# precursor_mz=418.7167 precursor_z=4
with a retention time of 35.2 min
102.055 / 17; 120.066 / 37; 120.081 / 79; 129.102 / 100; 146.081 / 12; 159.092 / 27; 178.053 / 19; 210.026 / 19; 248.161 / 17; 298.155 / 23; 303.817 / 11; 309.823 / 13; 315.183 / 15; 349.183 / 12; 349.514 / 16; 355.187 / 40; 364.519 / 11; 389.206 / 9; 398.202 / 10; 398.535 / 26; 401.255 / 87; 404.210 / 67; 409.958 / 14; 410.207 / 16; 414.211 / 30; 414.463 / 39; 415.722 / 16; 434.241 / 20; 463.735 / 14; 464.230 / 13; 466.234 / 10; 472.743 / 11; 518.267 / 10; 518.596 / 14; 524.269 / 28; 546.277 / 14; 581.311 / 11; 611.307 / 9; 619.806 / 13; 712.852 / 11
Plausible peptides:
  ERKAGC[+57.0215]KNFFWKT (99%)
Modifications: carbamidomethylation on C6
Chemical formula: C76H114N22O19S
Intensity explained: 44%
Bond coverage: 6 of 12
Species: Homo sapiens
Precursor neutral mass: 1670.838 Da
Order taken from the database: E1-K7
Fragment annotation: 120.081 imm(F), 414.463 precursor-NH3++++, 120.066 y1, 414.211 precursor-H2O++++, 159.092 imm(W), 434.241 y3, 102.055 a1, 248.161 y2, 415.722 b7++, 315.183 int. WK, 518.596 b12+++ isotope, 546.277 b9++, 463.735 b8-H2O++, 619.806 b10++, 464.230 b8-NH3++, 712.852 b11++, 364.519 b9+++, 472.743 b8++, 581.311 y4, 518.267 b12+++

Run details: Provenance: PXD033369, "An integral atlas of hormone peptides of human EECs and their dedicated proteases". The sample was taken from Homo sapiens. Recorded for this sample: genotype: wild type. No protease digestion was performed before the peptides were measured. Data acquired on Orbitrap Exploris 480.